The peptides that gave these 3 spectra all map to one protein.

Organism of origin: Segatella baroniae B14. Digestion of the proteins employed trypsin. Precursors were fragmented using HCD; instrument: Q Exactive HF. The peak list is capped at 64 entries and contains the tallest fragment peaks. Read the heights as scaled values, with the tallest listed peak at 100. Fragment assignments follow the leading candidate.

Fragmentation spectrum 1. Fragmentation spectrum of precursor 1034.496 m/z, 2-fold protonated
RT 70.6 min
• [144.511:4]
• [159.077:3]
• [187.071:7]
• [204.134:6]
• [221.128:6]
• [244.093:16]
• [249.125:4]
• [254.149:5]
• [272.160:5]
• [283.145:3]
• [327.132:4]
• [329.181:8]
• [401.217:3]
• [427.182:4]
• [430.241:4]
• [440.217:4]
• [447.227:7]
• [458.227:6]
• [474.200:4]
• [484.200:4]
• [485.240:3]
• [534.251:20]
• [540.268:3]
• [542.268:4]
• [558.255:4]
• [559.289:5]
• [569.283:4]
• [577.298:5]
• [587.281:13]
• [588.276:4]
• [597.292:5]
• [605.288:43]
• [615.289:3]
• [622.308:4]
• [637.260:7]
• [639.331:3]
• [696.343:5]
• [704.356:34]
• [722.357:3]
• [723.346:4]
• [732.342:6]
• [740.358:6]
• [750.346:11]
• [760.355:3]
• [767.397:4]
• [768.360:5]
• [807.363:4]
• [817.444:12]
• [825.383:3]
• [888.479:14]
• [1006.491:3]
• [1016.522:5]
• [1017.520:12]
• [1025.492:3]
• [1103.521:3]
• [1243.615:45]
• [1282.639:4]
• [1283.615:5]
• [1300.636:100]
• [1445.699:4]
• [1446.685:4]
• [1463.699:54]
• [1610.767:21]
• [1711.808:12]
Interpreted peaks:
| m/z | ion |
|---|---|
| 204.134 | y2 +GK |
| 447.227 | y4 +NE |
| 534.251 | y5 +S |
| 704.356 | y7 +VA |
| 817.444 | y8 +I |
| 888.479 | y9 +A |
| 1017.520 | y10 +E |
| 1243.615 | y12 +PE |
| 622.308 | y12^2+ |
| 1300.636 | y13 +G |
| 732.342 | y14^2+ +Y |
| 1610.767 | y15 +F |
| 1711.808 | y16 +T |
| 187.071 | b2 +GE |
| 244.093 | b3 +G |
| 458.227 | b5 +LT |
| 605.288 | b6 +F |
| 768.360 | b7 +Y |
| 825.383 | b8 +G |
| 1463.699 | b14 |
| 1282.639 | y13-H2O |
| 1283.615 | y13-NH3 |
| 1446.685 | y14-NH3 |
| 723.346 | y14-H2O^2+ |
| 440.217 | b5-H2O |
| 587.281 | b6-H2O |
| 750.346 | b7-H2O |
| 807.363 | b8-H2O |
| 1445.699 | b14-H2O |
| 159.077 | a2 |
| 577.298 | a6 |
| 740.358 | a7 |
| 1025.492 | prec-H2O^2+ |
| 221.128 | int. TF-CO |
| 249.125 | int. TF |
| 254.149 | int. GLT-H2O |
| 272.160 | int. GLT |
| 427.182 | int. PEEA |
| 540.268 | int. PEEAI |
| 639.331 | int. PEEAIV |
First choice: GEGLTFYGPEEAIVASNEGK, confident

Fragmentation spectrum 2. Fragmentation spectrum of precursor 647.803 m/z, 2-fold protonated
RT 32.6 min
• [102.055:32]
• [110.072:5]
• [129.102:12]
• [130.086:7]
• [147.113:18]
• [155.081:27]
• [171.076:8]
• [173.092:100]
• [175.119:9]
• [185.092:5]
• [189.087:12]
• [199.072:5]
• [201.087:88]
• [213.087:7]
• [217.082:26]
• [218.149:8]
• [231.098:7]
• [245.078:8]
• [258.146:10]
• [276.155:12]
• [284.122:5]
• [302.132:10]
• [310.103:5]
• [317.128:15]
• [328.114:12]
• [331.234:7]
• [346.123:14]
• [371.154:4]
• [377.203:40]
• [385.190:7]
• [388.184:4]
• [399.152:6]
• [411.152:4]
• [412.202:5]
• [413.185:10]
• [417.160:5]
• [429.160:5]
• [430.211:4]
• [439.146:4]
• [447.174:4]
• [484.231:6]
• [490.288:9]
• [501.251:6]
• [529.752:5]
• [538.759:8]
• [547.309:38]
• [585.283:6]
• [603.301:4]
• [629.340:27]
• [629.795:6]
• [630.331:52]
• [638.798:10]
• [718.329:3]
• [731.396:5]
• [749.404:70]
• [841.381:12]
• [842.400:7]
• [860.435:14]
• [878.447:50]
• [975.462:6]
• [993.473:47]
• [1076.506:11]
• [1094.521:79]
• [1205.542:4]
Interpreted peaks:
| m/z | ion |
|---|---|
| 147.113 | y1 +K |
| 276.155 | y2 +E |
| 377.203 | y3 +T |
| 490.288 | y4 +L |
| 547.309 | y5 +G |
| 749.404 | y7 +TT |
| 878.447 | y8 +E |
| 993.473 | y9 +D |
| 1094.521 | y10 +T |
| 201.087 | b2 +AE |
| 302.132 | b3 +T |
| 417.160 | b4 +D |
| 129.102 | y1-H2O |
| 130.086 | y1-NH3 |
| 258.146 | y2-H2O |
| 731.396 | y7-H2O |
| 860.435 | y8-H2O |
| 975.462 | y9-H2O |
| 1076.506 | y10-H2O |
| 538.759 | y10-H2O^2+ |
| 1205.542 | y11-H2O |
| 284.122 | b3-H2O |
| 399.152 | b4-H2O |
| 173.092 | a2 |
| 638.798 | prec-H2O^2+ |
| 189.087 | int. TD-CO |
| 199.072 | int. TD-H2O |
| 213.087 | int. ET-H2O |
| 217.082 | int. TD |
| 231.098 | int. ET |
| 245.078 | int. DE |
| 328.114 | int. ETD-H2O |
| 346.123 | int. ETD |
| 447.174 | int. TDET |
| 102.055 | Imm-E |
First choice: AETDETTGLTEK, confident

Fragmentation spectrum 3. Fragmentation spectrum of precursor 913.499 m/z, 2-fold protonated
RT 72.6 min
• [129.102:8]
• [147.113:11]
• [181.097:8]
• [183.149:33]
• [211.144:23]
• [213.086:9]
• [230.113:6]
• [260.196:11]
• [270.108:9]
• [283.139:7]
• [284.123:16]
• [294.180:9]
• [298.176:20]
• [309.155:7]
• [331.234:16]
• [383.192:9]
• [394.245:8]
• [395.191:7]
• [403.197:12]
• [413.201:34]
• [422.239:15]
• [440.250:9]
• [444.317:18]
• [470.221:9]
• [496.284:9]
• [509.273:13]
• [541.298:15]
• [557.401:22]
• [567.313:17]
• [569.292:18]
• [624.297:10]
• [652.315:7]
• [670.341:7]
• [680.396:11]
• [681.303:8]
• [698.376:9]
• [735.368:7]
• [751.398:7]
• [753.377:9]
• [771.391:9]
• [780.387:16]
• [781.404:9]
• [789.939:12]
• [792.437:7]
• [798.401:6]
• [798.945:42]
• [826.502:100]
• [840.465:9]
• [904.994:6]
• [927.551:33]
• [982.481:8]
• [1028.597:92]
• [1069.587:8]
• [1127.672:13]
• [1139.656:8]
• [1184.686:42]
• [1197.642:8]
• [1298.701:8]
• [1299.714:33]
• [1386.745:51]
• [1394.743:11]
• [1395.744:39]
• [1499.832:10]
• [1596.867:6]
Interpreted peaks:
| m/z | ion |
|---|---|
| 147.113 | y1 +K |
| 260.196 | y2 +I |
| 331.234 | y3 +A |
| 444.317 | y4 +L |
| 557.401 | y5 +I |
| 826.502 | y8 +PGD |
| 927.551 | y9 +T |
| 1028.597 | y10 +T |
| 1127.672 | y11 +V |
| 1184.686 | y12 +G |
| 1299.714 | y13 +D |
| 1386.745 | y14 +S |
| 1499.832 | y15 +L |
| 798.945 | y16^2+ +P |
| 230.113 | b3 +AGT |
| 440.250 | b5 +PL |
| 798.401 | b9 |
| 129.102 | y1-H2O |
| 789.939 | y16-H2O^2+ |
| 840.465 | y17-H2O^2+ |
| 309.155 | b4-H2O |
| 422.239 | b5-H2O |
| 509.273 | b6-H2O |
| 624.297 | b7-H2O |
| 780.387 | b9-H2O |
| 982.481 | b11-H2O |
| 183.149 | int. PL-CO |
| 211.144 | int. PL |
| 270.108 | int. PGD |
| 298.176 | int. PLS |
| 383.192 | int. PGDI |
| 413.201 | int. PLSD |
| 470.221 | int. PLSDG |
| 567.313 | int. PGDILA |
| 569.292 | int. PLSDGV |
First choice: AGTPLSDGVTTPGDILAIK, confident

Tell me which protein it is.
DNA-directed RNA polymerase subunit beta' (rpoC, D8E067).

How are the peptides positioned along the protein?
GEGLTFYGPEEAIVASNEGK (544-563), AETDETTGLTEK (1067-1078), AGTPLSDGVTTPGDILAIK (1211-1229).

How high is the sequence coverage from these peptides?
The peptides include 51 of the 1444 residues of the protein (4%).